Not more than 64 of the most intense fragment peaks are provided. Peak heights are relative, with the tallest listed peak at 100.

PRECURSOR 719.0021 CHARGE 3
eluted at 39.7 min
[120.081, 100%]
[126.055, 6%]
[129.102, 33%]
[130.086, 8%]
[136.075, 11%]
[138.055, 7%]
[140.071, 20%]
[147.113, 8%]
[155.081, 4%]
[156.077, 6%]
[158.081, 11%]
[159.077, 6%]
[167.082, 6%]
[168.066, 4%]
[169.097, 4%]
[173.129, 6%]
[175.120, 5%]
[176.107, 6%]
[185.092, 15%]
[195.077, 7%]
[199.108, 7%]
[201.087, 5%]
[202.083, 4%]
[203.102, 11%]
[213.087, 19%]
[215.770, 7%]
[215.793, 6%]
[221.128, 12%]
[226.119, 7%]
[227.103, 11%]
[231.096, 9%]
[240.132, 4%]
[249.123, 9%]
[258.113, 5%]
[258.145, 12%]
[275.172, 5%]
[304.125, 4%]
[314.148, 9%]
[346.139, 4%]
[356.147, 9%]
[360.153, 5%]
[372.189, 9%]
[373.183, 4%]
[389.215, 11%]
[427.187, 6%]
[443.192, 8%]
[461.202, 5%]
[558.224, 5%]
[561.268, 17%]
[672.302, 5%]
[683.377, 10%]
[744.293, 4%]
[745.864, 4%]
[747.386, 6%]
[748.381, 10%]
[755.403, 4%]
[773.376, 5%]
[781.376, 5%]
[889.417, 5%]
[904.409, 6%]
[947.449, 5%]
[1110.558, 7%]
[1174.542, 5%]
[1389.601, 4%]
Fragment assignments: 147.11 -> y1 +K, 275.17 -> y2 +Q, 389.22 -> y3 +N, 561.27 -> y5 +GD, 904.41 -> y9, 745.86 -> y14 2+, 781.38 -> y15 2+ +A, 889.42 -> y17 2+ +TD, 231.10 -> b2 +ET, 129.10 -> y1-H2O, 130.09 -> y1-NH3, 258.15 -> y2-NH3, 372.19 -> y3-NH3, 672.30 -> y6-NH3, 213.09 -> b2-H2O, 360.15 -> b3-H2O, 461.20 -> b4-H2O, 203.10 -> a2, 159.08 -> TG internal, 221.13 -> TF-CO internal, 249.12 -> TF internal, 373.18 -> TDR internal, 120.08 -> Imm-F
Candidates, best first:
#1 ETFTDATDRLTGSAQGDNQK (probable, 90%)
Mods: none | Elemental formula: C87H139N27O37 | Theoretical neutral mass: 2153.9825 Da | Explained intensity: 52% | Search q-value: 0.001 | Residues the ladder does not order: E1-T2, T4-D5, T7-T11, G12-Q15, G16-D17

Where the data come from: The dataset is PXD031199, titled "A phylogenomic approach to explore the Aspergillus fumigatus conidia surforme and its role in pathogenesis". Experimental condition: material: conidial surface peptides (trypsin shaving); medium: potato dextrose agar. Digestion: trypsin. The measurements were made on Q Exactive HF.